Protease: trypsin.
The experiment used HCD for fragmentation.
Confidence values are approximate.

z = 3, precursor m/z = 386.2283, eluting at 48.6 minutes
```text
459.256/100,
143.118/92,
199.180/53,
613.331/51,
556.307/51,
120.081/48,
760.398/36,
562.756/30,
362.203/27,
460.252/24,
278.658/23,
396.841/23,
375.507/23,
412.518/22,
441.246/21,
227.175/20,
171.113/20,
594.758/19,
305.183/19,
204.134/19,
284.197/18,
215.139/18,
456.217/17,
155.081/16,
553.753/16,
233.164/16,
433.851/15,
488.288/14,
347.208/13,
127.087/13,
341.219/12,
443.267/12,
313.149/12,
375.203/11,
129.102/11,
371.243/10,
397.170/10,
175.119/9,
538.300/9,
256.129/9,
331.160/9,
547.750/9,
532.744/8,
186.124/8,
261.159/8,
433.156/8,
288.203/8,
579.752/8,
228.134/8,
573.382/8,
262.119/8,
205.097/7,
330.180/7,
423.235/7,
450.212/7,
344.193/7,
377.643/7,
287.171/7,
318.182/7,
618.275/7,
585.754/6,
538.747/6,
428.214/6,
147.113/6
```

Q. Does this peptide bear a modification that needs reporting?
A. Negative.

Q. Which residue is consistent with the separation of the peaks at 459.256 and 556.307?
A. Gap of 97.051 observed, consistent with residue mass 97.053 for proline (P).

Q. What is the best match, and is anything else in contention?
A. GILLFGPPGTGK, probability 99%

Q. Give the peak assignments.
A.
imm(F): 120.08
int. GP-CO: 127.09
y1-H2O: 129.10
a2: 143.12
y1: 147.11
int. GP: 155.08
b2: 171.11
y2-H2O: 186.12
int. IL-CO: 199.18
y2: 204.13
int. FG: 205.10
int. IL: 227.18
int. LF-CO: 233.16
int. PGT: 256.13
int. LF: 261.16
y6++: 278.66
b3: 284.20
y3-H2O: 287.17
y3: 305.18
int. PGTG: 313.15
int. LFG: 318.18
y4-H2O: 344.19
y4: 362.20
y5-H2O: 441.25
y5: 459.26
y6-H2O: 538.30
y6: 556.31
y7: 613.33
y8: 760.40